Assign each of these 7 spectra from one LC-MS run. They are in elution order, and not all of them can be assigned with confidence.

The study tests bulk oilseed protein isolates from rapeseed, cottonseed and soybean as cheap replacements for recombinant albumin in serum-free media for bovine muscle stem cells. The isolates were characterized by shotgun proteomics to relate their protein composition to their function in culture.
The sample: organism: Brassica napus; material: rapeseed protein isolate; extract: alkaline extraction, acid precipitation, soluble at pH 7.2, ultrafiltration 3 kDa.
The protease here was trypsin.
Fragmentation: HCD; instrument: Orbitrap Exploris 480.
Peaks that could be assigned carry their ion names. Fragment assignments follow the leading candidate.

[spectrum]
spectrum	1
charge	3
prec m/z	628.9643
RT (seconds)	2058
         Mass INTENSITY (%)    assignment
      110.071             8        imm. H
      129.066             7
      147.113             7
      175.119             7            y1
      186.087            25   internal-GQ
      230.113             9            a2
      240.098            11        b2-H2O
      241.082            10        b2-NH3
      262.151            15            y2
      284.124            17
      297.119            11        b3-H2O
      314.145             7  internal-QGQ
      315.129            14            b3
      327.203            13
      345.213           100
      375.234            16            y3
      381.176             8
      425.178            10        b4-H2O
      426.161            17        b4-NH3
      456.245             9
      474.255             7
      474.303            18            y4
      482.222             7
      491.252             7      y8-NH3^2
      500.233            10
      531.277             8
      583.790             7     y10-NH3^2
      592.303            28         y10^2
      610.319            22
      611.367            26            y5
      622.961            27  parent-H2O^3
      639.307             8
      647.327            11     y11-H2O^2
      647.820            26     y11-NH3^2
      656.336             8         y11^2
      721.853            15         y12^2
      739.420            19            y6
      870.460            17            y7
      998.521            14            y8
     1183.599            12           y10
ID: QQ(+0.98)GQMQGQQMQHVISR, uncertain; or QQGQ(+0.98)MQGQQMQHVISR, outside chance; or Q(+0.98)QGQMQGQQMQHVISR, outside chance

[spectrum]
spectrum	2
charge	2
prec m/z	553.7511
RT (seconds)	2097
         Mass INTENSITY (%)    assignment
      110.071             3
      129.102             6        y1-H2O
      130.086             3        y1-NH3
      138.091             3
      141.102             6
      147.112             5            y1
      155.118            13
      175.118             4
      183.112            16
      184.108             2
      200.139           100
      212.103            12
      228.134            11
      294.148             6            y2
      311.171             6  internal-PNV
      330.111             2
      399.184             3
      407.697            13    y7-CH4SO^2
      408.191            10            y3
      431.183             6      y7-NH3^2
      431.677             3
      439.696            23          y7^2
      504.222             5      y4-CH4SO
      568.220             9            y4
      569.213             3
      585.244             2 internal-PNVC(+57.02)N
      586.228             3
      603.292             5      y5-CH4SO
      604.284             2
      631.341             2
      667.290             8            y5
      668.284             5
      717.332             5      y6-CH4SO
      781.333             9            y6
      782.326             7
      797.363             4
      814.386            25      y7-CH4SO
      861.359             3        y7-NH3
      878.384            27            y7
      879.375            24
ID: N(+0.98)LPNVC(+57.02)NM(+15.99)K, probable; or NLPN(+0.98)VC(+57.02)NM(+15.99)K, outside chance; or NLPNVC(+57.02)NM(+15.99)K with an M+1 precursor, outside chance
Modifications: deamidation on N1, carbamidomethylation on C6 and oxidation on M8
Molecular formula: C44H75N13O16S2
Mass error: -1.8 ppm

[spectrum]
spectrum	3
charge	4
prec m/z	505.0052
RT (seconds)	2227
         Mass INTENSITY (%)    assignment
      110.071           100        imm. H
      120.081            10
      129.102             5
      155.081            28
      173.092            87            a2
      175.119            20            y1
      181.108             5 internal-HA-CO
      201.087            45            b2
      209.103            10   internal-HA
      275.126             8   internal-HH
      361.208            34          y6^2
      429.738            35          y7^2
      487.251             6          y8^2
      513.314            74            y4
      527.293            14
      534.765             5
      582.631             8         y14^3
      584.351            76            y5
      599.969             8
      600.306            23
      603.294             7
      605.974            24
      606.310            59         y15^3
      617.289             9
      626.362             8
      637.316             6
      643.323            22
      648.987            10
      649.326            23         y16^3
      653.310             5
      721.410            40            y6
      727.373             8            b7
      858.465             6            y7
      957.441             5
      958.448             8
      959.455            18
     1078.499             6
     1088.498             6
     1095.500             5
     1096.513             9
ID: AEAGRIEVW(+31.99)DHHAPQLR, probable
Modifications: dioxidation on W9
Molecular formula: C87H133N29O27
Mass error: -0.4 ppm

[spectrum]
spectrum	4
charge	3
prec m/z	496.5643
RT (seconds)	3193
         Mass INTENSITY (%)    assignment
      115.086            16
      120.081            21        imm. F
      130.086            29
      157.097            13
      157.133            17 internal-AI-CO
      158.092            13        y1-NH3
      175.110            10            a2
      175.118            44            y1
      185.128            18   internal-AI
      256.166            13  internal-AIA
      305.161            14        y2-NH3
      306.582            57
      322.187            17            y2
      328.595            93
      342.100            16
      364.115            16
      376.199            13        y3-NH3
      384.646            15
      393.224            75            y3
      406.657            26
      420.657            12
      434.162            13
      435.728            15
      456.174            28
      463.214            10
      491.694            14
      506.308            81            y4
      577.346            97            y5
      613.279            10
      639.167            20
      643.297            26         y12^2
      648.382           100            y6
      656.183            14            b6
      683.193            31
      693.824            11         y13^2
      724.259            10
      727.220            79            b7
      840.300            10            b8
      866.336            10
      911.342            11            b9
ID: TTGNEDAIAALAFR and a calcium ion in place of two protons (+37.947 Da), position not fixed by the fragments, probable

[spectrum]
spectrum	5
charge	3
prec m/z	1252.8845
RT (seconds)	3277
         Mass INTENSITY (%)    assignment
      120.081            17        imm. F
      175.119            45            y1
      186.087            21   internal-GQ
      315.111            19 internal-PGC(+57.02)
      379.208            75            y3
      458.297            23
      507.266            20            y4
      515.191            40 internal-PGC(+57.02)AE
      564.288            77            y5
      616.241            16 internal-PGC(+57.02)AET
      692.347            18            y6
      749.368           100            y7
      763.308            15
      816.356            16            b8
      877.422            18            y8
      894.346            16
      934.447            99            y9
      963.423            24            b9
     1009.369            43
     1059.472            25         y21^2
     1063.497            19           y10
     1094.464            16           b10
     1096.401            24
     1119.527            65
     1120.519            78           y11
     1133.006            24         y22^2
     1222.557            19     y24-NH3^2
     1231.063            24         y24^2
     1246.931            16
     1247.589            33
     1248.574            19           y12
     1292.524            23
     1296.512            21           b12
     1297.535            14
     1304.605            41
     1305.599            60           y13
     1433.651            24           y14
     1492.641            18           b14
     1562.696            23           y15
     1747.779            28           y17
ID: VTPGC(+57.02)AETFMDSPVFGQGQGQEQGQGQ(+0.98)GQGQGQGFR, favoured; or VTPGC(+57.02)AETFMDSPVFGQGQGQEQ(+0.98)GQGQGQGQGQGFR, outside chance; or VTPGC(+57.02)AETFMDSPVFGQGQGQEQGQ(+0.98)GQGQGQGQGFR, outside chance

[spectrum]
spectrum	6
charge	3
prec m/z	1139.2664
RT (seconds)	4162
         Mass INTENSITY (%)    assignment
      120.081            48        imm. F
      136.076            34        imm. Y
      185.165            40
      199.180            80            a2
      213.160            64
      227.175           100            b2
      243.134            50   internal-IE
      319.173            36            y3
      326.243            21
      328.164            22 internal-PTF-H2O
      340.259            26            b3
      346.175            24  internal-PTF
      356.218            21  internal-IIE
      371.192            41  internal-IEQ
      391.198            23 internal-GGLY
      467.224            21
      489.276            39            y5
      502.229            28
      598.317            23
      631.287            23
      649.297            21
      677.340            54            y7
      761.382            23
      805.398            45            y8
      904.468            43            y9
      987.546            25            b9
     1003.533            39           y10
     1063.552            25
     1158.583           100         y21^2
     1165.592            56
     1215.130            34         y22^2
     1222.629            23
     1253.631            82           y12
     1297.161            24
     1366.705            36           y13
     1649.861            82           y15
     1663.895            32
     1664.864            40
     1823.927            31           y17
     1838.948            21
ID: LIIEQGGLYLPTFFSSPK(+58.01)ISYVVQGMGISGR, uncertain

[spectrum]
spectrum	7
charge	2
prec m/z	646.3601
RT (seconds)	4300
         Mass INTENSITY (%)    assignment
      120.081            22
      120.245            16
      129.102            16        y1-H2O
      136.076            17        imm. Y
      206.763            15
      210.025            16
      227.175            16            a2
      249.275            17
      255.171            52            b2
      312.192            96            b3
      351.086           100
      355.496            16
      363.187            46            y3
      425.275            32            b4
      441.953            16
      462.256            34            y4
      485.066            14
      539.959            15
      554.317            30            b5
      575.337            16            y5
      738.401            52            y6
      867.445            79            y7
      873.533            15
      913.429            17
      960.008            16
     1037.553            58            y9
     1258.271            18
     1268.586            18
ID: (+27.99)-LIGLEYIVSEK, probable
Modifications: formylation on the N-terminus
Molecular formula: C60H98N12O19
Mass error: -1.1 ppm